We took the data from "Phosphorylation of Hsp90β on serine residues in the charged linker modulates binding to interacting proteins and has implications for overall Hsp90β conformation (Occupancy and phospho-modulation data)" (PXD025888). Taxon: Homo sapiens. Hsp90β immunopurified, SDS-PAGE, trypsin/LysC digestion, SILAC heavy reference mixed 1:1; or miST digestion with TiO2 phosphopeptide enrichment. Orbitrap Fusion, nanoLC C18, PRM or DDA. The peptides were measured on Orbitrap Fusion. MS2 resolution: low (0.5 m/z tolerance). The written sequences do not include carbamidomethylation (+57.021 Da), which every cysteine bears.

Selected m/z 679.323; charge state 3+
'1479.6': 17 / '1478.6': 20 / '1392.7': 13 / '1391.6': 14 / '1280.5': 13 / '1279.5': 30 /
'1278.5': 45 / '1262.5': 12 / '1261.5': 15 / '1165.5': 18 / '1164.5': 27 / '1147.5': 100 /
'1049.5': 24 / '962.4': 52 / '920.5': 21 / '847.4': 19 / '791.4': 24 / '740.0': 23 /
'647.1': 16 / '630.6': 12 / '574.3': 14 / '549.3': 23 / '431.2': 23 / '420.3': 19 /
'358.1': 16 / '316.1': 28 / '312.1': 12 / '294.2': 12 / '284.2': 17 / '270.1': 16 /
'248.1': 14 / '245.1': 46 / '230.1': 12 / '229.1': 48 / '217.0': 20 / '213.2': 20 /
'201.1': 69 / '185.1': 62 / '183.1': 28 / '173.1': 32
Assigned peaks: 284.2 y2 +EK[Label:13C(6)15N(2)] | 420.3 y3 +K[Label:13C(6)15N(2)] | 549.3 y4 +E | 791.4 y6 +LE | 920.5 y7 +E | 1049.5 y8 +E | 1164.5 y9 +D | 1278.5 y10 +N | 1391.6 y11 +L | 1478.6 y12 +S | 740.0 y12++ | 962.4 y16++ | 229.1 b2 +ID | 358.1 b3 +E | 1147.5 y9-NH3 | 1261.5 y10-NH3 | 201.1 a2 | 574.3 y9-NH3++ or y9-H2O++ | 1165.5 y9 isotope | 1262.5 y10-NH3 isotope | 1279.5 y10 isotope | 1392.7 y11 isotope | 1479.6 y12 isotope
Candidate: IDEAESLNDEELEEK[Label:13C(6)15N(2)]EK[Label:13C(6)15N(2)]
Conf.: very high
Matched intensity: 63% | Protein match: SWI/SNF-related matrix-associated actin-dependent regulator of chromatin subfamily A member 5 (SMARCA5, O60264) | Taxon: Homo sapiens | Residues whose order the peaks leave open: A4-E5, L12-E13, E16-K17